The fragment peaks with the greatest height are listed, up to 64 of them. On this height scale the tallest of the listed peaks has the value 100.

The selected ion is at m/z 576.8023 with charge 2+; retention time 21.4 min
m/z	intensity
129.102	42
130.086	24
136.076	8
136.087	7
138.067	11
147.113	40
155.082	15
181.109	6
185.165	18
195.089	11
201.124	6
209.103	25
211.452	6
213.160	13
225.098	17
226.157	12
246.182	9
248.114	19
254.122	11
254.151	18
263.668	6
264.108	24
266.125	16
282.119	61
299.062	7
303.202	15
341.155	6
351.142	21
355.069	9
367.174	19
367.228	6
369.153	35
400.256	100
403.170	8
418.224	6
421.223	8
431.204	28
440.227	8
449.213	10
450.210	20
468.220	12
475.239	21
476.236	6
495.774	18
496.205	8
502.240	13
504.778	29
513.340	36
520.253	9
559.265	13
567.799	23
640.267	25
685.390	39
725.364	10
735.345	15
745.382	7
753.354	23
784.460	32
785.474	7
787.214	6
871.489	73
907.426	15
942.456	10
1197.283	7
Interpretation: SGHSVGDLPGVK
Posterior probability: 99%
Alternative assignments: none
Chemical formula: C49H81N15O17; Monoisotopic mass: 1151.5935 Da; Intensity explained: 69%; Observed mass: 1151.590 Da; Residues the ladder does not order: S1-G2, G6-D7
Assigned peaks:
- 129.102: y1-H2O+
- 130.086: y1-NH3+
- 147.113: y1+
- 155.082: internal-PG
- 195.089: internal-GH
- 225.098: internal-HS
- 246.182: y2+
- 254.122: a3+
- 254.151: internal-PGV
- 264.108: b3-H2O+
- 282.119: b3+
- 303.202: y3+
- 341.155: a4+
- 351.142: b4-H2O+
- 369.153: b4+
- 400.256: y4+
- 440.227: a5+
- 450.210: b5-H2O+
- 468.220: b5+
- 495.774: y10-H2O++
- 504.778: y10++
- 513.340: y5+
- 567.799: precursor-H2O++
- 640.267: b7+
- 685.390: y7+
- 735.345: b8-H2O+
- 753.354: b8+
- 784.460: y8+
- 871.489: y9+
- 907.426: b10+

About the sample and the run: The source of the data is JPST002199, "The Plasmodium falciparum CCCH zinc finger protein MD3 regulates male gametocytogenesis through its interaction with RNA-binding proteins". Recorded for this sample: organism: Plasmodium falciparum. Digestion of the proteins employed trypsin. Fragmentation used: HCD.